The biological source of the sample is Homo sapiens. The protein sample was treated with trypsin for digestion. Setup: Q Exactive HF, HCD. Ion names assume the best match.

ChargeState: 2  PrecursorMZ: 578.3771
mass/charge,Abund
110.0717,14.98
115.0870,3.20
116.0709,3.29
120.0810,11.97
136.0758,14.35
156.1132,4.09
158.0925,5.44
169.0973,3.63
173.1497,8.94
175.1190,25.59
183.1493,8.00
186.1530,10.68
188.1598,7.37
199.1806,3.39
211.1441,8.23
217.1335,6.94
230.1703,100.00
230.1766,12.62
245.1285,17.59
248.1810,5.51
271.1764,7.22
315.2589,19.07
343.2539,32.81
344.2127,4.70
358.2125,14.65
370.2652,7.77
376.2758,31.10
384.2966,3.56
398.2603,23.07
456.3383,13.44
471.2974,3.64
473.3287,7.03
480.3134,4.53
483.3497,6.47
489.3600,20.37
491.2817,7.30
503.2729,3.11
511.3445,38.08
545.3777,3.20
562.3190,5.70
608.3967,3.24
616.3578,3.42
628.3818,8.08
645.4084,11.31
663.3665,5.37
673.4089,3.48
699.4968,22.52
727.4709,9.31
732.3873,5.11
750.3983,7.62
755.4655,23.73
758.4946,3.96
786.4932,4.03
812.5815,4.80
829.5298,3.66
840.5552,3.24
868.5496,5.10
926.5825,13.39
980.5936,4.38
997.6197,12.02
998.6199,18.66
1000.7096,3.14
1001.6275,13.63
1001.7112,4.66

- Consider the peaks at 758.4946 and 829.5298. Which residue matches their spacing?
  Observed difference: 71.0352. Matching residue: alanine (A). Residue mass: 71.0371.

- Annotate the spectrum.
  [(175.1190, "y1+"), (645.4084, "y5+"), (758.4946, "y6+"), (829.5298, "y7+"), (398.2603, "b2+"), (511.3445, "b3+"), (608.3967, "b4+"), (755.4655, "b5+"), (868.5496, "b6+"), (158.0925, "y1-NH3+"), (271.1764, "y2-NH3+"), (628.3818, "y5-NH3+"), (370.2652, "a2+"), (483.3497, "a3+"), (727.4709, "a5+"), (840.5552, "a6+"), (358.2125, "internal LPF"), (471.2974, "internal LPFI"), (120.0810, "immonium F"), (230.1703, "intact tag")]

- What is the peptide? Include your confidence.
    (tmt)-PALPFILR - confident

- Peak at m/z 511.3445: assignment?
  The peak at m/z 511.3445 comes from b3+, that is, the first 3 residues (PAL), charge 1+.

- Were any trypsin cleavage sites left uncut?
  No missed sites.

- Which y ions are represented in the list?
  y1, y5, y6 and y7.